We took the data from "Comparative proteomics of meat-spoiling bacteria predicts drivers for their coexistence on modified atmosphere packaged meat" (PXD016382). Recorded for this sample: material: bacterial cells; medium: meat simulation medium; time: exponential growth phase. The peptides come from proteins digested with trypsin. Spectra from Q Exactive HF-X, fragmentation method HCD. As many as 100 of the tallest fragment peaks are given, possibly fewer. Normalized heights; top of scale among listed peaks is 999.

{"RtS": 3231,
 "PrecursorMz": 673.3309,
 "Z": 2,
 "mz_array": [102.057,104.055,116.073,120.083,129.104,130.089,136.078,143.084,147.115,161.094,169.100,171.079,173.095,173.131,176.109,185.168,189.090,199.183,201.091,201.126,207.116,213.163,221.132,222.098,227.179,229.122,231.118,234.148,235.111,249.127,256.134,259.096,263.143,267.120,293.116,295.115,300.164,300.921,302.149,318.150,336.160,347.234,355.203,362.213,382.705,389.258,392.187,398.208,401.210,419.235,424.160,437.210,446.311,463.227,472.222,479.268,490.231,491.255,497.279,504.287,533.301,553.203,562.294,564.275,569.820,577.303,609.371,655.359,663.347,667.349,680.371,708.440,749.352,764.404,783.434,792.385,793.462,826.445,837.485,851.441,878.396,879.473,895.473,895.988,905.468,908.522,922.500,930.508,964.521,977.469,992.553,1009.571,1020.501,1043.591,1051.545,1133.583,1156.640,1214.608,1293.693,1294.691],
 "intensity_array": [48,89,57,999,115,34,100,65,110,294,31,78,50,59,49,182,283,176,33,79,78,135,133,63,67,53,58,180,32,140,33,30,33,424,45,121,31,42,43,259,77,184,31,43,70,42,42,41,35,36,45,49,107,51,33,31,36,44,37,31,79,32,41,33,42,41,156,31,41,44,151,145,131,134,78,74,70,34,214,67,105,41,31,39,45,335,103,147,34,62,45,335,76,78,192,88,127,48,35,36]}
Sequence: MYEEIFSGLEK (99%)
Modified residues: none
Calculated monoisotopic mass: 1344.6272 Da
Precursor mass error: +14.9 ppm
Intensity explained: 30%
Bond coverage: 7 of 10
Protein match: GTP cyclohydrolase 1 (folE, A0A1D2KB87)
Residues: 38-48
Species: Brochothrix thermosphacta
Neutral mass: 1344.647 Da
Residues the ladder does not order: S7-E10
Matched peaks:
120.083,imm(F)
267.120,a(2)
1051.545,y(9)
680.371,y(6)
295.115,b(2)
129.104,y(1)-H2O
147.115,y(1)
922.500,y(8)
136.078,imm(Y)
104.055,imm(M)
533.301,y(5)
793.462,y(7)
102.057,imm(E)
1214.608,y(10)
905.468,y(8)-NH3
424.160,b(3)
663.347,y(6)-NH3
130.089,y(1)-NH3
553.203,b(4)